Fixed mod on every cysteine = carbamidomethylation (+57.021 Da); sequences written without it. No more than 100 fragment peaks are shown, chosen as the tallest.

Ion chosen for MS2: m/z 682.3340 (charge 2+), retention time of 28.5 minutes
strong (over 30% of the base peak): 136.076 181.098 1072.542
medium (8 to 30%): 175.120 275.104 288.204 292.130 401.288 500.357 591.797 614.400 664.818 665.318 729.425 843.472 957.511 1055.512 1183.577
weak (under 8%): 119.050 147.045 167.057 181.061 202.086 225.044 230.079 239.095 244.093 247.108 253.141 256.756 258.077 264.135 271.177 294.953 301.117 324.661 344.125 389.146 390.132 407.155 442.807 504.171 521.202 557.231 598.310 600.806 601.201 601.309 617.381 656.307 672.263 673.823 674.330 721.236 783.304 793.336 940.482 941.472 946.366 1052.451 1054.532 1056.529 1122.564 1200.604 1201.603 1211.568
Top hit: YQDNNDNVILR, confident, 99%
Modified residues: none
Chemical formula: C57H90N18O21
Theoretical neutral mass: 1362.6528 Da
Precursor mass error: +0.5 ppm
Intensity explained: 77%
Protein: Growth/differentiation factor 3 (GDF3, Q9NR23)
Residues the ladder does not order: none
Fragment annotation: 1072.542 y9 | 136.076 Imm-Y | 292.130 b2 | 614.400 y5 | 401.288 y3 | 957.511 y8 | 288.204 y2 | 175.120 y1 | 729.425 y6 | 1055.512 y9-NH3 | 1183.577 y10-NH3 | 591.797 y10-H2O²⁺ | 843.472 y7 | 275.104 b2-NH3 | 500.357 y4 | 407.155 b3 | 674.330 prec-NH3²⁺ 13C | 673.823 prec-NH3²⁺ | 940.482 y8-NH3 | 264.135 a2 | 244.093 int(QD) | 946.366 b8-NH3 | 1054.532 y9-H2O | 271.177 y2-NH3 | 1201.603 y10 13C | 521.202 b4 | 1200.604 y10 | 504.171 b4-NH3 | 390.132 b3-NH3 | 600.806 y10²⁺ | 230.079 int(DN) | 389.146 b3-H2O

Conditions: The analysed material came from Homo sapiens. Ions fragmented via HCD.